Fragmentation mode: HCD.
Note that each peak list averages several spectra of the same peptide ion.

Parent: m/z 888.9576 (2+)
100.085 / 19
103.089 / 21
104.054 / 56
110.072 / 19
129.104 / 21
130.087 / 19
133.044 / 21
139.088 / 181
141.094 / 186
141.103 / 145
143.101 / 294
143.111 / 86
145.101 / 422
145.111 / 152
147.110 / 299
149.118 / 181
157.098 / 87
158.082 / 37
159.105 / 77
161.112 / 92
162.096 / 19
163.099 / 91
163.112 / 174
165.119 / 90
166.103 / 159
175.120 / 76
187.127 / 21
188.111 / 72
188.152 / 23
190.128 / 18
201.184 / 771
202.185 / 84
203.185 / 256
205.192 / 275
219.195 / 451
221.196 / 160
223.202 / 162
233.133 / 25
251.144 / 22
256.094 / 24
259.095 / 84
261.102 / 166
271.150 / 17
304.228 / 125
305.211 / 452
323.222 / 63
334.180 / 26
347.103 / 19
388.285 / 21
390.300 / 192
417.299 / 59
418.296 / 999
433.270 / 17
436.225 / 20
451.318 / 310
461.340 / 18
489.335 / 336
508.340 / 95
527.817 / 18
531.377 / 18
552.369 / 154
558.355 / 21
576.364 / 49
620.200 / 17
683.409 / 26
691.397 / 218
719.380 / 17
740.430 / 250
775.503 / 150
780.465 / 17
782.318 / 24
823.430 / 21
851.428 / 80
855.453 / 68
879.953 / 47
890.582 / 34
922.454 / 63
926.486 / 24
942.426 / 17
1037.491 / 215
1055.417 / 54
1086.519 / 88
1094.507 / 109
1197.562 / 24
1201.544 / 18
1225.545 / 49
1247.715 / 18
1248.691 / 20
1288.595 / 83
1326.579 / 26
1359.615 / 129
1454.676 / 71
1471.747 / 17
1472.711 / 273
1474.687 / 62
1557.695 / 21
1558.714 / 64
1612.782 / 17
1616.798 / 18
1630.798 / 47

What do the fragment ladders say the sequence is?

The 2+ precursor at m/z 888.9576 corresponds to a neutral mass of 1775.901 Da.

y series read C-terminus first; origin at water plus a proton (19.018):
y1 451.318: +432.300 = K(+304.21)
y2 552.369: +101.051 = T
y3 683.409: +131.040 = M
y4 740.430: +57.021 = G
y5 855.453: +115.023 = D
y6 926.486: +71.033 = A
y(n) 1086.519: +160.033 = maybe C + G; order not shown
y(n) 1201.544: +115.025 = D
y(n) 1288.595: +87.051 = S
y(n) 1359.615: +71.020 = A
Difference between MH+ and the last y ion: 417.29 = L/I with the terminal +304.21

The b series is read from the N-terminus and starts from a proton (1.007):
b1 418.296: +417.289 = L/I with the terminal +304.21
b2 489.335: +71.039 = A
b3 576.364: +87.029 = S
b4 691.397: +115.033 = D
b(n) 851.428: +160.031 = maybe C + G; order not shown
b(n) 922.454: +71.026 = A
b(n) 1037.491: +115.037 = D
b(n) 1094.507: +57.016 = G
b(n) 1225.545: +131.038 = M
b(n) 1326.579: +101.034 = T
Whole peptide (MH+, less water) minus the last b ion: 432.32 = K(+304.21)

Combined: (+304.21)-LASD<gap 160.031>ADGMTK(+304.21). These steps give only the mass of each gap. Read L as L or I.

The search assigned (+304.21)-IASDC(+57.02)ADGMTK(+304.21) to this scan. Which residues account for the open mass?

160.031 Da is C(+57.02), whose residues add up to 160.031.
The peptide's calculated mass is 1775.901 Da.

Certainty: very strong, 99%
Identified fragments:
104.054  imm M
133.044  imm C(cam)
305.211  tag ion
347.103  DC(+57.02)A internal
390.300  a1
418.296  b1
451.318  y1
461.340  a2
489.335  b2
552.369  y2
558.355  b3-H2O
576.364  b3
683.409  y3
691.397  b4
740.430  y4
823.430  a5
851.428  b5
855.453  y5
879.953  parent-H2O²⁺
922.454  b6
926.486  y6
1037.491  b7
1086.519  y7
1094.507  b8
1197.562  a9
1201.544  y8
1225.545  b9
1288.595  y9
1326.579  b10
1359.615  y10